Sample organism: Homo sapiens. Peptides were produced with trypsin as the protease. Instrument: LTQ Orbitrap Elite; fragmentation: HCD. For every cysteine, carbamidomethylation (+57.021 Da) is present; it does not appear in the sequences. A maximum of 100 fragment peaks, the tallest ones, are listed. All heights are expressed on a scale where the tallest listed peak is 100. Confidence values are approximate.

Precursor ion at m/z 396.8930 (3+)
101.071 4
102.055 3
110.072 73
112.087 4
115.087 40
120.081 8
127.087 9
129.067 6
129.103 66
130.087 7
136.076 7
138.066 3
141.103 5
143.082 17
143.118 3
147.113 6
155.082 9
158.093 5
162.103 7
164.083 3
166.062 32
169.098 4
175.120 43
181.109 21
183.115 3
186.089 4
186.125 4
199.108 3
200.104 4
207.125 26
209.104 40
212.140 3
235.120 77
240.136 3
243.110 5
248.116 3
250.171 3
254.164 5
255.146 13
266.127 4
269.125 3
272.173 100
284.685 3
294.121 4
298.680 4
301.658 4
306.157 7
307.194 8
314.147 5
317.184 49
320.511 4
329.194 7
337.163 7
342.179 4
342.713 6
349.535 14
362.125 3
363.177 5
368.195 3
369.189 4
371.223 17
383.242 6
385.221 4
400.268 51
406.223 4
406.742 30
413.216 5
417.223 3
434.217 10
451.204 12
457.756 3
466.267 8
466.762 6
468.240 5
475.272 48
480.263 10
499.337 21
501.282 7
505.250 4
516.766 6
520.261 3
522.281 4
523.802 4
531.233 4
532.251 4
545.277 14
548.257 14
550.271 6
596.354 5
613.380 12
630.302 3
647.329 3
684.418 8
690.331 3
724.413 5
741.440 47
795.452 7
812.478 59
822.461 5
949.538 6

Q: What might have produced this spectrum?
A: AAPHAGANVKPR
Est. probability: 99%

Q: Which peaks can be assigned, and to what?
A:
175.120 y1
272.173 y2
400.268 y3
499.337 y4
250.171 y4(2+)
613.380 y5
307.194 y5(2+)
684.418 y6
342.713 y6(2+)
741.440 y7
371.223 y7(2+)
812.478 y8
406.742 y8(2+)
949.538 y9
475.272 y9(2+)
317.184 y9(3+)
523.802 y10(2+)
349.535 y10(3+)
143.082 b2
240.136 b3
505.250 b6
690.331 b8
158.093 y1-NH3
254.164 y2-H2O
255.146 y2-NH3
383.242 y3-NH3
596.354 y5-NH3
298.680 y5-NH3(2+)
724.413 y7-NH3
795.452 y8-NH3
466.762 y9-NH3(2+)
115.087 a2
212.140 a3
101.071 AG-CO internal
129.067 AG internal
141.103 AP-CO internal
169.098 AP internal
181.109 HA-CO internal
186.089 AN internal
200.104 AGA internal
207.125 PH-CO internal
209.104 HA internal
235.120 PH internal
243.110 GAN internal
266.127 HAG internal
306.157 APH internal
314.147 AGAN internal
337.163 HAGA internal
342.179 GANV internal
363.177 PHAG internal
434.217 PHAGA internal
548.257 PHAGAN internal
110.072 immonium H
112.087 immonium R-NH3